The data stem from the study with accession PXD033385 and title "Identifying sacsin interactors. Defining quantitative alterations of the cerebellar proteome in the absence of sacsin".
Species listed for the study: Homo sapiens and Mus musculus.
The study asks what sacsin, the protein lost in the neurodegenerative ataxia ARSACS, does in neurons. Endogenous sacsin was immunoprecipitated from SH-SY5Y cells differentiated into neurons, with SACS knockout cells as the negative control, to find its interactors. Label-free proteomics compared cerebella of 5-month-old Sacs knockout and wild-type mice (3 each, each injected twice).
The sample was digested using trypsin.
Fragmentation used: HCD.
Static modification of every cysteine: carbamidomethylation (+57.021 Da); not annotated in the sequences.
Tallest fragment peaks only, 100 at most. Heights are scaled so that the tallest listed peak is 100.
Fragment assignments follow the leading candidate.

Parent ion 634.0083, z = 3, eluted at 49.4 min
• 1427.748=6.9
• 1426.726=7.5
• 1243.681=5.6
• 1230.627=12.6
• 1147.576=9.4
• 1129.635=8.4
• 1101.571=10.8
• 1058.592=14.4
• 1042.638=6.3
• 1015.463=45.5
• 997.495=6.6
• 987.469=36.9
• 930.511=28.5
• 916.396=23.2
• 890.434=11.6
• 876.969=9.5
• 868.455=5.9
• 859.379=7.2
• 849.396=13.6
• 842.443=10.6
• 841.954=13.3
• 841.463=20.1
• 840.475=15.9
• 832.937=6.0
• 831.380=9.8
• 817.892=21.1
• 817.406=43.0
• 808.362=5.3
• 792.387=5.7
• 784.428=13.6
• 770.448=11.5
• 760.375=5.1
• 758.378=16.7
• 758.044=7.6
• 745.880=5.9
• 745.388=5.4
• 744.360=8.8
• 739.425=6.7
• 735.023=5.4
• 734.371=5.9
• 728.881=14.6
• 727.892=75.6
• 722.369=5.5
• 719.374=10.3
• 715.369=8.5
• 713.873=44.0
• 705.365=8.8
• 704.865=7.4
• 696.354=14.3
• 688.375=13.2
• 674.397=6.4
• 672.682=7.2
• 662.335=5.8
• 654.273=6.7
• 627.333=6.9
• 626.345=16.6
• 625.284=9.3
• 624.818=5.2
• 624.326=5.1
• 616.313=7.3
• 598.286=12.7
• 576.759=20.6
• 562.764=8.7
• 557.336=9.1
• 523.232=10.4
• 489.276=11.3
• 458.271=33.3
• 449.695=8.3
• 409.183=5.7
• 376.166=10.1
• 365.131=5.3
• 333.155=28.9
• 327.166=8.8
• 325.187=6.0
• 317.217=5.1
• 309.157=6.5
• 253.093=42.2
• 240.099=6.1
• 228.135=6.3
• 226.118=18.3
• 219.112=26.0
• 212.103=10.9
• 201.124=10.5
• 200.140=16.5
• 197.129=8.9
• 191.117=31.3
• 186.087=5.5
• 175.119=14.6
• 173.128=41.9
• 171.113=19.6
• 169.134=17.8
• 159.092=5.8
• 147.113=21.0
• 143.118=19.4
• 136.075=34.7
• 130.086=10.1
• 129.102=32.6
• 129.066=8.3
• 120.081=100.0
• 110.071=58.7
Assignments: {"120.081": "immonium F", "175.119": "y1", "191.117": "a2", "219.112": "b2", "325.187": "internal-NLP", "333.155": "b3", "458.271": "y4", "557.336": "y5", "688.375": "y6", "719.374": "y13-17^2", "727.892": "y13^2", "784.428": "y14^2", "832.937": "y15-17^2", "841.463": "y15^2", "868.455": "y16-17^2", "876.969": "y16^2", "930.511": "y8", "1058.592": "y9", "1129.635": "y10", "1243.681": "y11"}
Candidates, best first:
1. FANLPNNAKLEMVPVSR [99%]
Modifications: none; Calculated monoisotopic mass: 1899.0037 Da; Explained intensity: 30%; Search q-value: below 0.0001; From protein: Tether containing UBX domain for GLUT4 (Aspscr1, Q8VBT9); Protein positions: 67-83; Protein's organism: Mus musculus; Measured neutral mass: 1899.003 Da; Order not fixed by the main ion series: P5-N6, L10-E11, P14-S16